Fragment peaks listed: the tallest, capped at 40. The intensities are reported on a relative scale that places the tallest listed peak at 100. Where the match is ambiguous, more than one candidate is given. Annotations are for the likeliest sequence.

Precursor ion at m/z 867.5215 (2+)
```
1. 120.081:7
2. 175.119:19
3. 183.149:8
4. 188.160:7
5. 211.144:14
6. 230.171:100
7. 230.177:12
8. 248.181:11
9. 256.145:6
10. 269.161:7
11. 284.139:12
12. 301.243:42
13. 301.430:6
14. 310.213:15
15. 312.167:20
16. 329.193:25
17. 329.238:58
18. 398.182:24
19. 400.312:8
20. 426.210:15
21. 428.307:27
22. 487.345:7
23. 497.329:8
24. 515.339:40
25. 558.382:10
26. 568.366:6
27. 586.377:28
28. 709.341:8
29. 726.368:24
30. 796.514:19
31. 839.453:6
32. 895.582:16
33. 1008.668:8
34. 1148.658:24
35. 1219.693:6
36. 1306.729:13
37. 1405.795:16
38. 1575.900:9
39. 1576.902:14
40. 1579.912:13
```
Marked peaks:
- y1 +R, 175.119
- y3 +PG, 329.193
- y6 +PWN, 726.368
- y7 +L, 839.453
- y10 +PLV, 1148.658
- y11 +A, 1219.693
- y12 +S, 1306.729
- y13 +V, 1405.795
- b1 +(tmt)-V, 329.238
- b2 +V, 428.307
- b3 +S, 515.339
- b4 +A, 586.377
- b6 +PL, 796.514
- b7 +V, 895.582
- b8 +L, 1008.668
- y3-NH3, 312.167
- y4-NH3, 426.210
- y6-NH3, 709.341
- b3-H2O, 497.329
- b4-H2O, 568.366
- a1, 301.243
- a2, 400.312
- a3, 487.345
- a4, 558.382
- internal PL-CO, 183.149
- internal PL, 211.144
- internal PW-CO, 256.145
- internal PW, 284.139
- internal PLV, 310.213
- internal PWN, 398.182
- intact tag, 230.171
Candidate: (tmt)-VVSAPLVLPWNPGR (confidence 99%)
Chemical formula: C79[13C]4H133N20[15N]O19
Calculated mass: 1733.0191 Da
Explained intensity: 88%
Bonds covered: 9 of 13
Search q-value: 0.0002
Species: Mus musculus
Precursor neutral mass: 1733.028 Da
Order not fixed by the main ion series: P5-L6, P9-N11, P12-G13

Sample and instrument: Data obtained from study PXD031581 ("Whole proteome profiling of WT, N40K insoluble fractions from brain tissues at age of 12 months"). The sample was obtained from Mus musculus. Recorded for this sample: run type: fraction series; material: hippocampus; time: 12 months of age; extract: RIPA-insoluble fraction (8 M urea, 2% SDS); tmt mix: wild type and N40K transgenic; fraction: 36. Enzyme: trypsin. MS2 spectra: HCD, acquired on Q Exactive HF.